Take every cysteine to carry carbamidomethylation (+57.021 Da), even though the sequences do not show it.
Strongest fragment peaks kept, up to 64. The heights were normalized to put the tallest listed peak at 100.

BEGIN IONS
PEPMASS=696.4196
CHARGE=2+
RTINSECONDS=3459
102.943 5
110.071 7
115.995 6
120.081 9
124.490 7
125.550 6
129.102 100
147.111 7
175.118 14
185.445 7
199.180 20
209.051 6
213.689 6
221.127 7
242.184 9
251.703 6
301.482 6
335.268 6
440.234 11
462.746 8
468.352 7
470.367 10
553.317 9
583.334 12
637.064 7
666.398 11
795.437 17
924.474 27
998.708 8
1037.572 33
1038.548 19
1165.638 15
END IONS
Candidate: LLKLEELLHQR
Conf.: high, 99%
Not ruled out: none in contention
Modifications: none
Molecular formula: C63H110N18O17
Backbone bonds with an ion: 8 of 10
Protein's organism: Nitrospira moscoviensis
Observed mass: 1390.825 Da
Order not shown by the fragments: H9-Q10
Peak assignments:
| m/z | ion |
|---|---|
| 110.071 | imm H |
| 175.118 | y1 |
| 199.180 | a2 |
| 242.184 | internal LK |
| 440.234 | y3 |
| 462.746 | y7++ |
| 468.352 | b4 |
| 553.317 | y4 |
| 583.334 | y9++ |
| 666.398 | y5 |
| 795.437 | y6 |
| 924.474 | y7 |
| 1037.572 | y8 |

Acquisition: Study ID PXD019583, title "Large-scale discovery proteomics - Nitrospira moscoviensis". Material from Nitrospira moscoviensis was analysed. Experimental condition: run type: fraction series; strain: M-1; genome: NZ_CP011801.1; material: cells; medium: NOB mineral salts medium with nitrite; setting: membrane bioreactor, steady state; extract: soluble protein fraction, high pH reversed-phase fractionated; fraction: high pH fraction 7. Cleaved with trypsin. The instrument was Q Exactive.